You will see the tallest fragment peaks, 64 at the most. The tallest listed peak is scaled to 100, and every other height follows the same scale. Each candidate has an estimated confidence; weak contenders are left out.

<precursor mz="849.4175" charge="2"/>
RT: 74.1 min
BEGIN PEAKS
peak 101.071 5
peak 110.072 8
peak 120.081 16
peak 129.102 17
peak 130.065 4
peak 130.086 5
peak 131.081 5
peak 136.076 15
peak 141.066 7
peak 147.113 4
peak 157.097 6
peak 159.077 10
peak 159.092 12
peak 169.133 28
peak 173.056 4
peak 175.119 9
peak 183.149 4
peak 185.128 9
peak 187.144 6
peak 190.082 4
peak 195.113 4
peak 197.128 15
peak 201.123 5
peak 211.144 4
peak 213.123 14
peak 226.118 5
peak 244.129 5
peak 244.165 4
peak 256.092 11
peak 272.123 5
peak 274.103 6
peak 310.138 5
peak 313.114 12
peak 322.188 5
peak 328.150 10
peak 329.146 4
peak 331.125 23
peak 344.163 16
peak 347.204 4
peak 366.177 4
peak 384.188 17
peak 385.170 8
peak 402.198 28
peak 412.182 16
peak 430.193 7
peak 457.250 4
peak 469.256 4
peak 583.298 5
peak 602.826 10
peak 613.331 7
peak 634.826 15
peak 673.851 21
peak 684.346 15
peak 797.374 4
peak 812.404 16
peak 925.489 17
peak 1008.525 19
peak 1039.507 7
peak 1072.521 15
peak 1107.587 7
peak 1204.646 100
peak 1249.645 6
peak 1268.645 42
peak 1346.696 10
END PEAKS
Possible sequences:
1. GTDGVPVM(+15.99)LQTNFFR | firm, 99%
Modified residues: oxidation on M8 | Calculated mass: 1696.8243 Da | Precursor mass error: -2.3 ppm | Share of listed intensity explained: 61% | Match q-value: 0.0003 | From protein: Protein piwi (piwi, Q9VKM1) | Protein positions: 91-105 | Precursor neutral mass: 1696.820 Da | Residues whose order the peaks leave open: G1-T2, P6-V7
Peak identities: Q immonium = 101.071 | F immonium = 120.081 | a(2) = 131.081 | b(2)-H2O = 141.066 | b(2) = 159.077 | y(1) = 175.119 | b(3)-H2O = 256.092 | DGV internal = 272.123 | b(3) = 274.103 | b(4)-H2O = 313.114 | y(2) = 322.188 | b(4) = 331.125 | PVM(+15.99) internal = 344.163 | a(5) = 402.198 | b(5)-H2O = 412.182 | b(5) = 430.193 | PVM(+15.99)L internal = 457.250 | y(3) = 469.256 | y(4) = 583.298 | y(10)-CH4SO(2+) = 602.826 | y(10)(2+) = 634.826 | y(5) = 684.346 | y(6) = 812.404 | y(7) = 925.489 | y(8)-CH4SO = 1008.525 | y(8) = 1072.521 | y(9)-CH4SO = 1107.587 | y(10)-CH4SO = 1204.646 | y(10) = 1268.645

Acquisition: Sample source (organism): Drosophila melanogaster. Peptides were generated by digestion with trypsin. The mass spectrometer used was Q Exactive, with HCD as the fragmentation method.